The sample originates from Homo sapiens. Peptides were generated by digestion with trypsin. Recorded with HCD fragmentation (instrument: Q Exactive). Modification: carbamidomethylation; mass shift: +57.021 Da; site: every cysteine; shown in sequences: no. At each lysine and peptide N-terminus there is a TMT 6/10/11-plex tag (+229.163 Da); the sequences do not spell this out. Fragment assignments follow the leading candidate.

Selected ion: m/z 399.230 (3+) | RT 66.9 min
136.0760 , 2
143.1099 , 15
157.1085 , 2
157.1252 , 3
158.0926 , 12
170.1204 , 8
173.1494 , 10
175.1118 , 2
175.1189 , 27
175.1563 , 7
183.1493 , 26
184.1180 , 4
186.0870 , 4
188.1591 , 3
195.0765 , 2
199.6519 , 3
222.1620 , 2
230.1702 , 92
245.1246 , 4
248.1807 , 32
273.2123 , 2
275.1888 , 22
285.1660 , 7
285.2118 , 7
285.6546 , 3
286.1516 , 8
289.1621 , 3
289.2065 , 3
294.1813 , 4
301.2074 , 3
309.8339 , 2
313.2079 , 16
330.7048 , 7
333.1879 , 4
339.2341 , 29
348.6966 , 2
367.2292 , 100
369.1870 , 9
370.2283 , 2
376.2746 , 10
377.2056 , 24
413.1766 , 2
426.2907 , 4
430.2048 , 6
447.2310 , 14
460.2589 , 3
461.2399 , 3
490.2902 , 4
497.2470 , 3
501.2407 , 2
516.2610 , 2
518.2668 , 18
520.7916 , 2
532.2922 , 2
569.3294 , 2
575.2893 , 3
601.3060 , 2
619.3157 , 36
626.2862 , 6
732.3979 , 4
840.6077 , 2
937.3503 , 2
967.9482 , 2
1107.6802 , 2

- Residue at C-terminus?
  Arginine [R].

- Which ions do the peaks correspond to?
  175.1189 (y1), 333.1879 (y3), 447.2310 (y4), 518.2668 (y5), 619.3157 (y6), 732.3979 (y7), 367.2292 (b1), 184.1180 (b1(2+)), 157.1085 (y1-18), 158.0926 (y1-17), 245.1246 (y2-17), 430.2048 (y4-17), 501.2407 (y5-17), 601.3060 (y6-18), 330.7048 (b4-18(2+)), 339.2341 (a1), 186.0870 (int. AN), 230.1702 (intact tag)

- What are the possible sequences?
  HPLTANASR 99%

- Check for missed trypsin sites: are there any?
  Missed sites: 0.

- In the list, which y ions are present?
  y1, y3, y4, y5, y6 and y7.